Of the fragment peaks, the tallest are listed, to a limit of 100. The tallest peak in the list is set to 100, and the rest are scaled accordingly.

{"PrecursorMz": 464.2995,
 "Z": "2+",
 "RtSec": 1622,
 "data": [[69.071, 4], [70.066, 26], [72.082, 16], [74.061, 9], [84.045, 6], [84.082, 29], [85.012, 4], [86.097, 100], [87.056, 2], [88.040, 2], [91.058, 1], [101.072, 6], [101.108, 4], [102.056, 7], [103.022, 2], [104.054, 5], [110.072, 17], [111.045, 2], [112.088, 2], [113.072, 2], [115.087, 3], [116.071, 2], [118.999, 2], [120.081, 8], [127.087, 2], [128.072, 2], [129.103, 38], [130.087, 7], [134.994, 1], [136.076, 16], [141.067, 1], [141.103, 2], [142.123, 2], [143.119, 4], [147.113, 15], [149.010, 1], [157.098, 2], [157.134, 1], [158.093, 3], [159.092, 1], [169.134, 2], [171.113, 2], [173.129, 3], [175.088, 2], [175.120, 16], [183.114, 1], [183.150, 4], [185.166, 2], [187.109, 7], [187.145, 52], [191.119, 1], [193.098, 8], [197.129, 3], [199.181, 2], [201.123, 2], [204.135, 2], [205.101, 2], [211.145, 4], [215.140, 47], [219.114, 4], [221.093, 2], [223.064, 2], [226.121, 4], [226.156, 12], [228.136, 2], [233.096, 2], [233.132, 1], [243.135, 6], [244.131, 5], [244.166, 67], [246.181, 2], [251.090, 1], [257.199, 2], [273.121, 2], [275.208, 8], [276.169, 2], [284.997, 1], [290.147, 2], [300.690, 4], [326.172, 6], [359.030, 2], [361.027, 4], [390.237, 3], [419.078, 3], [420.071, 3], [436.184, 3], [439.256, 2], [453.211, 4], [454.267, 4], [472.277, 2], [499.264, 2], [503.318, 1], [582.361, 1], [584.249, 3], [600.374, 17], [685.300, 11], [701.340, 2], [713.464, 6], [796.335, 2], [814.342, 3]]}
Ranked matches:
1) TLLPLDKK (confidence 99%)
Modified residues: none
Monoisotopic mass: 926.5801 Da
Precursor error: +4.7 ppm
Share of listed intensity explained: 54%
Backbone bonds with an ion: 6 of 7
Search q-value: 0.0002
Observed mass: 926.584 Da
Order not fixed by the main ion series: T1-L2
Annotated peaks: 147.113 (y1); 275.208 (y2); 390.237 (y3); 503.318 (y4); 600.374 (y5); 300.690 (y5(2+)); 713.464 (y6); 215.140 (b2); 129.103 (y1-18); 130.087 (y1-17); 257.199 (y2-18); 582.361 (y5-18); 197.129 (b2-18); 74.061 (a1); 187.145 (a2); 183.150 (int. LP-28); 211.145 (int. LP); 244.131 (int. DK); 326.172 (int. PLD); 439.256 (int. LPLD); 454.267 (int. PLDK); 70.066 (imm(P)); 84.082 (imm(K-17)); 86.097 (imm(L/I)); 88.040 (imm(D)); 101.108 (imm(K))
Another precursor seems to contribute: IETMYDR, charge 2, m/z 464.22; its peaks: 175.120 (y1); 243.135 (b2); 290.147 (y2); 453.211 (y3); 584.249 (y4); 685.300 (y5); 814.342 (y6)

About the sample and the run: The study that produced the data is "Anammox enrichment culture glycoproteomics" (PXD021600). The study's record names Candidatus Kuenenia stuttgartensis and Candidatus Brocadia sapporoensis. Experimental condition: material: enrichment culture biomass. The protein sample was treated with trypsin for digestion. Fragmentation was carried out by HCD, with Q Exactive as the instrument.